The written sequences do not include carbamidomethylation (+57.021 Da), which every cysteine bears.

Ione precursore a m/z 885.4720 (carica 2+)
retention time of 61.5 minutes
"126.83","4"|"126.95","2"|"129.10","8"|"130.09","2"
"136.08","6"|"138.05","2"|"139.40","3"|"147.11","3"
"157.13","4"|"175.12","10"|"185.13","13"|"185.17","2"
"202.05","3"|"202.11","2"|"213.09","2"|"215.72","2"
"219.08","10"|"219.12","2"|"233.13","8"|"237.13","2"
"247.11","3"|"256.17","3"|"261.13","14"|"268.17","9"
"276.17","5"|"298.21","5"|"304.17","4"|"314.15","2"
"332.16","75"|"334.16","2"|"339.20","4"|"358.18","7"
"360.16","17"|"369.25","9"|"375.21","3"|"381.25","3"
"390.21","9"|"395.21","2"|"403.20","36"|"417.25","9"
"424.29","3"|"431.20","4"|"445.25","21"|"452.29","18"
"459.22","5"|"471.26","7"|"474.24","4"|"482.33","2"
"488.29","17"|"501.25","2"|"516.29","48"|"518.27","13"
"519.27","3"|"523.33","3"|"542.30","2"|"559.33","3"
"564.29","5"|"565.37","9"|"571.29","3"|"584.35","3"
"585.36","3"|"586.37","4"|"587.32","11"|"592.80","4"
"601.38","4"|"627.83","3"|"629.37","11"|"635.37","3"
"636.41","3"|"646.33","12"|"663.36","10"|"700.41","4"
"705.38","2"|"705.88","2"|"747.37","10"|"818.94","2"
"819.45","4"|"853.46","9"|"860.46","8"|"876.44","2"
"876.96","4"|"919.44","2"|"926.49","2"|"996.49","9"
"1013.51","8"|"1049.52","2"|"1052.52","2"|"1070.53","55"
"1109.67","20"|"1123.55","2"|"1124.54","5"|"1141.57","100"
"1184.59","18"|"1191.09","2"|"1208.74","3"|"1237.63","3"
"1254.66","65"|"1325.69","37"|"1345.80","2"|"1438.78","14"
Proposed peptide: IAM[Oxidation]LAIAGH[Oxidation]LTQQNTR (confidence 75%); anything else (confidence 25%)
Precursor neutral mass: 1768.929 Da
Fragment ions: 157.13 (a(2)), 175.12 (y(1)), 185.13 (b(2)), 219.08 (int AM[Oxidation]), 233.13 (int M[Oxidation]L-CO), 256.17 (int AIA), 261.13 (int M[Oxidation]L), 268.17 (b(3)-CH4SO), 276.17 (y(2)), 298.21 (int LAI), 304.17 (a(3)), 314.15 (b(3)-H2O), 332.16 (b(3)), 369.25 (int LAIA), 381.25 (b(4)-CH4SO), 390.21 (y(3)), 395.21 (int IAGH[Oxidation]), 403.20 (int AM[Oxidation]LA), 417.25 (a(4)), 445.25 (b(4)), 452.29 (b(5)-CH4SO), 488.29 (a(5)), 501.25 (y(4)-NH3), 516.29 (b(5)), 518.27 (y(4)), 565.37 (b(6)-CH4SO), 571.29 (y(10) 2+), 601.38 (a(6)), 627.83 (y(11) 2+), 629.37 (b(6)), 636.41 (b(7)-CH4SO), 646.33 (y(5)), 700.41 (b(7)), 747.37 (y(6)), 860.46 (y(7)), 876.96 (precursor-NH3 2+), 996.49 (y(8)-NH3), 1013.51 (y(8)), 1052.52 (y(9)-H2O), 1070.53 (y(9)), 1123.55 (y(10)-H2O), 1124.54 (y(10)-NH3), 1141.57 (y(10)), 1237.63 (y(11)-NH3), 1254.66 (y(11)), 1325.69 (y(12)), 1438.78 (y(13))

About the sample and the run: The sample was sourced from Ectocarpus siliculosus. Sample conditions: strain: Ec32; material: histones from isolated nuclei; extract: acid-extracted histones, SDS-PAGE gel band, protease digest. Protease used: trypsin. Instrument: Q Exactive HF-X, HCD.